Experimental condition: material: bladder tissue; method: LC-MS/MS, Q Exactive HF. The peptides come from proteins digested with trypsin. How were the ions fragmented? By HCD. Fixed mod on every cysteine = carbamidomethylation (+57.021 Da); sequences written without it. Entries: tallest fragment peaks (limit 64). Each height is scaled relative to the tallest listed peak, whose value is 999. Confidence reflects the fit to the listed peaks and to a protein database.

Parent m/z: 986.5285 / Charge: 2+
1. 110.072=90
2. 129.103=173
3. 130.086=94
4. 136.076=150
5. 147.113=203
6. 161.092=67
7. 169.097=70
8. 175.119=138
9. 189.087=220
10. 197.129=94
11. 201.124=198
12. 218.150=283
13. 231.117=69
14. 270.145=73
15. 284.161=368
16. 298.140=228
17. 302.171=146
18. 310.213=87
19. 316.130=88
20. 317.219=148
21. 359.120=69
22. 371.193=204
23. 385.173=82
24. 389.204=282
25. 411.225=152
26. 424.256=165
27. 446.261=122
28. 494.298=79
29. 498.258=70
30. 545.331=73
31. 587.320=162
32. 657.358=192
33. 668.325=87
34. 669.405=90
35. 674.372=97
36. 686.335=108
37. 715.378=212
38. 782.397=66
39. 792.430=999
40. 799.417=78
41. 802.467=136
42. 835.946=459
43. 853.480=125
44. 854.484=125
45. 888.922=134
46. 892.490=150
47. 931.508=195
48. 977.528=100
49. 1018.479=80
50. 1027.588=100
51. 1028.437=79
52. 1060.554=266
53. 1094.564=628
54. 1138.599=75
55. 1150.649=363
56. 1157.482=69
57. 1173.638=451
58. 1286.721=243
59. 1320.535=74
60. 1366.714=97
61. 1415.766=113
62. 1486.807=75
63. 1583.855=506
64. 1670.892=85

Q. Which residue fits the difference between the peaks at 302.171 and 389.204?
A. A gap of 87.033 fits serine (S), residue mass 87.032.

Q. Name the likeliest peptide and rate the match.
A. TSLSPAEILEEKEVEVAK, 99%

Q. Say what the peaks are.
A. y(14)^2 (792.430), y(14) (1583.855), y(15)^2 (835.946), y(10) (1173.638), b(3)-H2O (284.161), y(2) (218.150), b(4) (389.204), y(9) (1060.554), y(11) (1286.721), internal-PAE (298.140), b(2) (189.087), b(4)-H2O (371.193), y(1) (147.113), y(2)-NH3 (201.124), y(8) (931.508), y(1)-H2O (129.103), y(10)^2 (587.320), internal-PAEI (411.225), y(16)^2 (892.490), y(3) (317.219), b(3) (302.171), y(7) (802.467), y(4) (446.261), y(12) (1415.766), b(7) (686.335), parent-H2O^2 (977.528), y(6) (674.372), y(1)-NH3 (130.086), b(7)-H2O (668.325), y(15) (1670.892), internal-SPAE (385.173), b(8) (799.417), y(13) (1486.807), y(5) (545.331), internal-PA (169.097), a(2) (161.092)